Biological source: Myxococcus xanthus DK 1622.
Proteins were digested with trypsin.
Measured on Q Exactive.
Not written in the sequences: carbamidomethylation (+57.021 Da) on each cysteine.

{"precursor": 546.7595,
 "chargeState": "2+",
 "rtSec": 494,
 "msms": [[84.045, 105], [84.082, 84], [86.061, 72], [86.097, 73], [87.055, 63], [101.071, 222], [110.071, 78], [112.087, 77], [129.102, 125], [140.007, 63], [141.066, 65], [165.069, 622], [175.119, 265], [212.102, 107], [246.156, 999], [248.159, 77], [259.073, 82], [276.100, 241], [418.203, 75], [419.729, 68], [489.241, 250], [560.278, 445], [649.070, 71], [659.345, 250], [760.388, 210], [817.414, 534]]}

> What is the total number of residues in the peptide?
The peptide has 11 residues.

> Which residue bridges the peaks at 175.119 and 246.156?
The match is alanine (A): gap 71.037, residue mass 71.037.

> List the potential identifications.
M[Oxidation]QGTVAAGDAR 99%

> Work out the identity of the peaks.
- 175.119: y1
- 246.156: y2
- 418.203: y4
- 489.241: y5
- 560.278: y6
- 659.345: y7
- 760.388: y8
- 817.414: y9
- 276.100: b2
- 212.102: b2-CH4SO
- 259.073: b2-NH3
- 84.045: immonium Q-NH3
- 101.071: immonium Q
- 112.087: immonium R-NH3